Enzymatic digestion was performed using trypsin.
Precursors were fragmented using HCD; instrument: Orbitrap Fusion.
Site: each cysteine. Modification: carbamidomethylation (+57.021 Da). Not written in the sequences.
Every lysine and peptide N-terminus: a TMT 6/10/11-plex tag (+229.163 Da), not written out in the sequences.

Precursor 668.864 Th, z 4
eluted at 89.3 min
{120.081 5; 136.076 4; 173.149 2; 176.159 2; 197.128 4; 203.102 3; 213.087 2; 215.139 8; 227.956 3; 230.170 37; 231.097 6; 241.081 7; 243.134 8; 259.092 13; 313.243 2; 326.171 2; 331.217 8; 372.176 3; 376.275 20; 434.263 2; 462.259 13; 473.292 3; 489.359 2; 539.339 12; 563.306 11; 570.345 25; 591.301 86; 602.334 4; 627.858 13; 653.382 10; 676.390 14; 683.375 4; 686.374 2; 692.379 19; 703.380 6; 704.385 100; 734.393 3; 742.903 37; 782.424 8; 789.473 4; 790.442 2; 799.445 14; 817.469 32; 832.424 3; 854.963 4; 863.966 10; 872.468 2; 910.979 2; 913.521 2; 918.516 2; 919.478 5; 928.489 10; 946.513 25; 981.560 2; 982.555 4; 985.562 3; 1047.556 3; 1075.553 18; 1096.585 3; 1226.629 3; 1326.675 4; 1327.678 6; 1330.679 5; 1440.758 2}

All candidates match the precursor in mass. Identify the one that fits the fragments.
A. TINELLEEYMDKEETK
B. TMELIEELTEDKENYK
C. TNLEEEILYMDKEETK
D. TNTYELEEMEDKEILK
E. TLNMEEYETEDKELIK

B. Compare the matched b and y ions: 2 for A, 18 for B, 2 for C, 4 for D and 3 for E.

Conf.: 99%
Peak labels: 376.275 (y1), 539.339 (y2), 653.382 (y3), 782.424 (y4), 570.345 (y5++), 627.858 (y6++), 692.379 (y7++), 742.903 (y8++), 799.445 (y9++), 863.966 (y10++), 928.489 (y11++), 331.217 (b1), 462.259 (b2), 591.301 (b3), 704.385 (b4), 817.469 (b5), 946.513 (b6), 1075.553 (b7), 683.375 (y7-H2O++), 734.393 (y8-NH3++), 790.442 (y9-H2O++), 854.963 (y10-H2O++), 919.478 (y11-H2O++), 686.374 (b4-H2O), 434.263 (a2), 563.306 (a3), 676.390 (a4), 789.473 (a5), 918.516 (a6), 1047.556 (a7), 197.128 (internal LT-H2O), 203.102 (internal TE-CO), 213.087 (internal TE-H2O), 215.139 (internal LT), 231.097 (internal TE), 241.081 (internal EE-H2O), 243.134 (internal EL), 259.092 (internal EE), 372.176 (internal IEE), 473.292 (internal DK), 602.334 (internal EDK), 703.380 (internal TEDK), 136.076 (Y immonium), 230.170 (tag ion)